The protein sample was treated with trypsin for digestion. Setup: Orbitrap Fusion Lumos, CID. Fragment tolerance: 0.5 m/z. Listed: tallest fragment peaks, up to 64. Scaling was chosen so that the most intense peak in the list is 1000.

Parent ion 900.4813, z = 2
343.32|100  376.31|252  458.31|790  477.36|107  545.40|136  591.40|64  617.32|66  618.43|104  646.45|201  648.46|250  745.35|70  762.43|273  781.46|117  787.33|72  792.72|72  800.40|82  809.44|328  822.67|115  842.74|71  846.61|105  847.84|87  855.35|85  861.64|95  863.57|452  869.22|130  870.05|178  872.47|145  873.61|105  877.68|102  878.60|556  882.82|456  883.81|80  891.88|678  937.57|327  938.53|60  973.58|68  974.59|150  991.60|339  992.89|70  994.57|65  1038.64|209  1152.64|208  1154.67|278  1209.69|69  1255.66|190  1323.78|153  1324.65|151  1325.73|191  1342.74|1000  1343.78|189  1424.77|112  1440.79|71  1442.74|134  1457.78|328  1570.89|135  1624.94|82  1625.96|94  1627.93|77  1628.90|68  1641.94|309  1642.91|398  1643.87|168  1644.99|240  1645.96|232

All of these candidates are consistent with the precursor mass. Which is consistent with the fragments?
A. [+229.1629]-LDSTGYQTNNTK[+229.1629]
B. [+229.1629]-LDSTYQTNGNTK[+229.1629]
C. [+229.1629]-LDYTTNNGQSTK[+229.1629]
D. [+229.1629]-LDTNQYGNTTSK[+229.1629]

Result: B, [+229.1629]-LDSTYQTNGNTK[+229.1629].

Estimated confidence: 0.99
Fragment assignments: [(1342.74, "y10+"), (458.31, "b2+"), (891.88, "parent-H2O++"), (863.57, "y6+"), (991.60, "y7+"), (809.44, "b5+"), (1457.78, "y11+"), (937.57, "b6+"), (1154.67, "y8+"), (762.43, "y5+"), (376.31, "y1+"), (648.46, "y4+"), (1038.64, "b7+"), (1152.64, "b8+"), (646.45, "b4+"), (1325.73, "y10-NH3+"), (1255.66, "y9+"), (1343.78, "y10+ isotope"), (1323.78, "b10+"), (1324.65, "b10+ isotope"), (974.59, "y7-NH3+"), (545.40, "b3+"), (781.46, "a5+"), (1424.77, "b11+"), (477.36, "y2+"), (618.43, "a4+"), (343.32, "b1+"), (1440.79, "y11-NH3+"), (745.35, "y5-NH3+"), (1209.69, "b9+"), (973.58, "y7-H2O+"), (591.40, "y3+"), (938.53, "b6+ isotope")]